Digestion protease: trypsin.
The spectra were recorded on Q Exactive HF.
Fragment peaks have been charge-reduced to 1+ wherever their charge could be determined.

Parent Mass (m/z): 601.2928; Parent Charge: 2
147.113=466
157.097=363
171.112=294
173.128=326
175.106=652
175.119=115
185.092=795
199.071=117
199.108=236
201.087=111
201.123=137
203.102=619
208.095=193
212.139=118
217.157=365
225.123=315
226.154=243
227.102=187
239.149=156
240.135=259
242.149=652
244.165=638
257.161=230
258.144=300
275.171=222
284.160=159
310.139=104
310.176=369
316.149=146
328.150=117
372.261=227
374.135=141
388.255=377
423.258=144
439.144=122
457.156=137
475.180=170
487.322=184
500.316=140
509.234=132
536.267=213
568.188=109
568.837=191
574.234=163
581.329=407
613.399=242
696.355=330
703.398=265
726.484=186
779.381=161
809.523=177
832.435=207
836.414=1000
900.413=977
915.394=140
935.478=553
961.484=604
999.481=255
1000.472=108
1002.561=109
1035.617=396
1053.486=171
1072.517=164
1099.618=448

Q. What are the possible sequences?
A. TTVGM[+15.9949]DGTLYK - very strong, 99%

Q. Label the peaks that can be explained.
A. 147.113 -> y1; 310.176 -> y2; 423.258 -> y3; 581.329 -> y5; 696.355 -> y6; 900.413 -> y8; 999.481 -> y9; 203.102 -> b2; 836.414 -> y8-CH4SO; 935.478 -> y9-CH4SO; 185.092 -> b2-H2O; 284.160 -> b3-H2O; 175.106 -> a2; 240.135 -> internal-TVG-H2O; 258.144 -> internal-TVG